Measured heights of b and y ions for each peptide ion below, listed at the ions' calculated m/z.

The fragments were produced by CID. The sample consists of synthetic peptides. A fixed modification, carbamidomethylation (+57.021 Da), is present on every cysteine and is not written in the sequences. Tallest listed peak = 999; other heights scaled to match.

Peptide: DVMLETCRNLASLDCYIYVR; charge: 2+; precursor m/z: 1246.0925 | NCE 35
437.251, int 20 <y(3)> / 550.335, int 40 <y(4)> / 588.270, int 20 <b(5)> / 652.310, int 20 <b(11)++> / 689.317, int 20 <b(6)> /
695.826, int 20 <b(12)++> / 713.398, int 50 <y(5)> / 743.872, int 10 <y(12)++> / 809.882, int 30 <b(14)++> / 821.922, int 50 <y(13)++> /
849.348, int 20 <b(7)> / 873.429, int 999 <y(6)> / 889.897, int 20 <b(15)++> / 901.937, int 20 <y(14)++> / 952.461, int 250 <y(15)++> /
971.429, int 60 <b(16)++> / 988.456, int 120 <y(7)> / 1005.449, int 110 <b(8)> / 1016.983, int 30 <y(16)++> / 1027.971, int 30 <b(17)++> /
1073.525, int 110 <y(17)++> / 1101.540, int 220 <y(8)> / 1109.502, int 160 <b(18)++> / 1119.492, int 40 <b(9)> / 1139.045, int 100 <y(18)++> /
1159.037, int 40 <b(19)++> / 1188.572, int 899 <y(9)> / 1232.576, int 50 <b(10)> / 1259.609, int 100 <y(10)> / 1303.613, int 70 <b(11)> /
1372.693, int 50 <y(11)> / 1390.645, int 40 <b(12)> / 1486.736, int 130 <y(12)> / 1503.729, int 150 <b(13)> / 1618.756, int 779 <b(14)> /
1778.787, int 50 <b(15)> / 1941.850, int 30 <b(16)>

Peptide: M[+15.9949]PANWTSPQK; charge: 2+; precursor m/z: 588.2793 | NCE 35
245.095, int 296 <b(2)> / 275.171, int 37 <y(2)> / 316.133, int 185 <b(3)> / 372.224, int 592 <y(3)> / 373.695, int 37 <y(6)++> /
430.175, int 148 <b(4)> / 459.256, int 666 <y(4)> / 466.235, int 37 <y(8)++> / 514.762, int 185 <y(9)++> / 560.304, int 666 <y(5)> /
616.255, int 148 <b(5)> / 717.302, int 148 <b(6)> / 746.383, int 444 <y(6)> / 804.334, int 148 <b(7)> / 860.426, int 999 <y(7)> /
931.463, int 592 <y(8)> / 1028.516, int 148 <y(9)> / 1029.446, int 148 <b(9)>

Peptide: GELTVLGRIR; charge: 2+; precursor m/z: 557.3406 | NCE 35
175.119, int 50 <y(1)> / 187.071, int 30 <b(2)> / 288.203, int 40 <y(2)> / 300.155, int 60 <b(3)> / 307.708, int 40 <y(5)++> /
357.243, int 70 <y(6)++> / 401.203, int 50 <b(4)> / 407.767, int 100 <y(7)++> / 413.743, int 30 <b(8)++> / 444.304, int 40 <y(3)> /
464.309, int 999 <y(8)++> / 470.285, int 70 <b(9)++> / 500.271, int 220 <b(5)> / 501.326, int 210 <y(4)> / 528.830, int 300 <y(9)++> /
614.410, int 120 <y(5)> / 670.377, int 10 <b(7)> / 713.478, int 110 <y(6)> / 814.526, int 30 <y(7)> / 826.478, int 100 <b(8)> /
939.562, int 150 <b(9)>

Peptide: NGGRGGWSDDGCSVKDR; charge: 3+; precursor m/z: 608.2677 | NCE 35
175.119, int 50 <y(1)> / 229.093, int 10 <b(3)> / 259.158, int 10 <y(4)++> / 290.146, int 70 <y(2)> / 302.674, int 80 <y(5)++> /
343.162, int 20 <b(7)++> / 382.690, int 70 <y(6)++> / 385.194, int 40 <b(4)> / 386.678, int 20 <b(8)++> / 411.200, int 999 <y(7)++> /
418.241, int 210 <y(3)> / 442.216, int 30 <b(5)> / 444.191, int 30 <b(9)++> / 468.714, int 470 <y(8)++> / 499.237, int 90 <b(6)> /
501.705, int 40 <b(10)++> / 517.309, int 180 <y(4)> / 526.227, int 70 <y(9)++> / 530.216, int 80 <b(11)++> / 569.743, int 140 <y(10)++> /
604.341, int 120 <y(5)> / 653.747, int 10 <b(13)++> / 662.783, int 30 <y(11)++> / 685.316, int 140 <b(7)> / 719.804, int 60 <y(13)++> /
764.372, int 80 <y(6)> / 767.329, int 20 <b(15)++> / 772.349, int 60 <b(8)> / 797.855, int 20 <y(14)++> / 821.393, int 110 <y(7)> /
824.842, int 490 <b(16)++> / 826.366, int 130 <y(15)++> / 854.876, int 60 <y(16)++> / 887.375, int 370 <b(9)> / 936.420, int 60 <y(8)> /
1002.402, int 360 <b(10)> / 1051.447, int 30 <y(9)> / 1059.424, int 40 <b(11)> / 1219.454, int 10 <b(12)> / 1405.555, int 10 <b(14)>

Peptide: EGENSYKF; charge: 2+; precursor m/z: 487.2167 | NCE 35
166.086, int 999 <y(1)> / 294.181, int 638 <y(2)> / 316.114, int 36 <b(3)> / 329.663, int 24 <y(5)++> / 394.185, int 156 <y(6)++> /
404.677, int 156 <b(7)++> / 422.695, int 36 <y(7)++> / 430.157, int 144 <b(4)> / 457.245, int 650 <y(3)> / 517.189, int 24 <b(5)> /
544.277, int 541 <y(4)> / 658.320, int 205 <y(5)> / 680.252, int 84 <b(6)> / 787.362, int 36 <y(6)> / 808.347, int 301 <b(7)> /
844.384, int 24 <y(7)>

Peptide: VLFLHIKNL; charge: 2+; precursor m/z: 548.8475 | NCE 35
213.160, int 270 <b(2)> / 246.145, int 108 <y(2)> / 312.695, int 81 <y(5)++> / 360.228, int 351 <b(3)> / 369.237, int 54 <y(6)++> /
374.240, int 324 <y(3)> / 426.279, int 243 <b(7)++> / 442.771, int 999 <y(7)++> / 473.312, int 54 <b(4)> / 483.300, int 702 <b(8)++> /
487.324, int 135 <y(4)> / 499.313, int 648 <y(8)++> / 610.371, int 270 <b(5)> / 624.383, int 702 <y(5)> / 723.455, int 621 <b(6)> /
737.467, int 297 <y(6)> / 851.550, int 702 <b(7)> / 884.535, int 540 <y(7)>

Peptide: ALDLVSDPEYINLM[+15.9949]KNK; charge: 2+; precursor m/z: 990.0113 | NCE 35
300.155, int 70 <b(3)> / 389.251, int 20 <y(3)> / 413.239, int 90 <b(4)> / 512.308, int 140 <b(5)> / 536.286, int 50 <y(4)> /
599.340, int 30 <b(6)> / 633.332, int 80 <y(10)++> / 649.370, int 20 <y(5)> / 714.367, int 160 <b(7)> / 734.361, int 50 <y(12)++> /
763.413, int 100 <y(6)> / 783.895, int 50 <y(13)++> / 811.420, int 10 <b(8)> / 840.437, int 100 <y(14)++> / 859.937, int 20 <b(15)++> /
876.497, int 70 <y(7)> / 897.951, int 50 <y(15)++> / 916.959, int 20 <b(16)++> / 940.462, int 40 <b(9)> / 1039.560, int 70 <y(8)> /
1103.526, int 40 <b(10)> / 1216.610, int 40 <b(11)> / 1265.656, int 999 <y(10)> / 1380.683, int 120 <y(11)> / 1443.737, int 40 <b(13)> /
1467.715, int 210 <y(12)> / 1566.783, int 20 <y(13)> / 1590.772, int 10 <b(14)>

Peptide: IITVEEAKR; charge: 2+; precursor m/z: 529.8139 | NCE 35
175.119, int 125 <y(1)> / 227.175, int 187 <b(2)> / 328.223, int 125 <b(3)> / 374.251, int 62 <y(3)> / 416.730, int 749 <y(7)++> /
473.272, int 250 <y(8)++> / 632.336, int 312 <y(5)> / 731.405, int 250 <y(6)> / 832.452, int 999 <y(7)>

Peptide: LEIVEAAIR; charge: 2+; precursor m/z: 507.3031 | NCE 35
175.119, int 30 <y(1)> / 215.642, int 240 <y(4)++> / 243.134, int 569 <b(2)> / 288.203, int 90 <y(2)> / 356.218, int 220 <b(3)> /
359.240, int 100 <y(3)> / 386.240, int 110 <y(7)++> / 430.277, int 170 <y(4)> / 455.286, int 160 <b(4)> / 559.320, int 460 <y(5)> /
584.329, int 80 <b(5)> / 655.366, int 60 <b(6)> / 658.388, int 559 <y(6)> / 726.403, int 80 <b(7)> / 771.472, int 999 <y(7)> /
839.487, int 60 <b(8)> / 900.515, int 30 <y(8)>